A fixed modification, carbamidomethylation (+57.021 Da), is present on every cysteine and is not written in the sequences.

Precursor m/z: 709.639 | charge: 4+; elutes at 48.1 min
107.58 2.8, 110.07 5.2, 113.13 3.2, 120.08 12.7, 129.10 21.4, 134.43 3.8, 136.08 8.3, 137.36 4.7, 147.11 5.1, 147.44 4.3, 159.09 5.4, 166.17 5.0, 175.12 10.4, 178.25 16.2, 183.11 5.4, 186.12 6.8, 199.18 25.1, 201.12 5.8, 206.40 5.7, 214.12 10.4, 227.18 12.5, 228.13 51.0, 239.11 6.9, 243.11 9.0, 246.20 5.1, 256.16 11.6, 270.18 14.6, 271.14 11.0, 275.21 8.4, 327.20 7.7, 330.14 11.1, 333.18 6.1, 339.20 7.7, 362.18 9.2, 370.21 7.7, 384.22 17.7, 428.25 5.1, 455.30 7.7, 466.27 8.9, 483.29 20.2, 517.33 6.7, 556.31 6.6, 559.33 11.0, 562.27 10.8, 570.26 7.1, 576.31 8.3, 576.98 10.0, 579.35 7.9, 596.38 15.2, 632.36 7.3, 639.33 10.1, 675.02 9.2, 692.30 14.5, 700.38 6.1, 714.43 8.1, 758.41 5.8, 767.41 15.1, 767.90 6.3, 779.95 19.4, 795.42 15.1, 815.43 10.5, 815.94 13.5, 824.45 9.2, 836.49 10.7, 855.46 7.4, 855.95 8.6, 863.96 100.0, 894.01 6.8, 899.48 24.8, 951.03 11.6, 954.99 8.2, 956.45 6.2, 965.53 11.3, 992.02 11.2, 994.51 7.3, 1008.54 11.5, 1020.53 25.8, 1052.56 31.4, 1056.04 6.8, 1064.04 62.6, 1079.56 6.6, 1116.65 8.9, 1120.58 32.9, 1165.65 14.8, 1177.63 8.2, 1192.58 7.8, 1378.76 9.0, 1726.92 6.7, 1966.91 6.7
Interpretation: INVGVILSGGQAPGGHNVISGLYDELKK
P(correct): 99%
Other candidates: nothing close
Modifications: none | Backbone bonds with an ion: 21 of 27 | From protein: Pyrophosphate--fructose 6-phosphate 1-phosphotransferase (pfp, A0A2M8TLD3) | Position in protein: 68-95 | Protein's organism: Prevotella intermedia | Measured neutral mass: 2834.527 Da
Interpreted peaks: 863.96 = y(16)^2 | 1064.04 = y(21)^2 | 228.13 = b(2) | 1120.58 = y(22)^2 | 1052.56 = y(9) | 1020.53 = y(20)^2 | 199.18 = int IL-CO | 899.48 = y(17)^2 | 129.10 = y(1)-H2O | 483.29 = b(5) | 384.22 = b(4) | 596.38 = b(6) | 795.42 = y(6) | 1165.65 = y(10) | 270.18 = int GVI | 815.94 = y(15)^2 13C | 227.18 = int IL | 256.16 = int VGV | 965.53 = y(8) | 992.02 = y(19)^2 | 330.14 = int SGGQ | 271.14 = int NVG | 562.27 = int PGGHNV | 836.49 = b(9)-NH3 | 815.43 = y(15)^2 | 214.12 = int NV | 243.11 = int GGQ | 1378.76 = y(12) | 466.27 = b(5)-NH3 | 275.21 = y(2) | 136.08 = Y immonium | 576.31 = y(16)^3 | 954.99 = y(18)-NH3^2 | 579.35 = b(6)-NH3 | 327.20 = b(3) | 455.30 = a(5) | 370.21 = int NVGV | 632.36 = y(5) | 186.12 = int NV-CO | 517.33 = y(4) | 1726.92 = y(16) | 201.12 = int LS | 758.41 = y(13)^2 | 183.11 = int LS-H2O | 110.07 = H immonium | 147.11 = y(1)

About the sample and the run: The sample was prepared from Prevotella intermedia ATCC 25611 = DSM 20706. Experimental condition: strain: ATCC 25611. Cleavage enzyme: trypsin. Run on Orbitrap Fusion Lumos.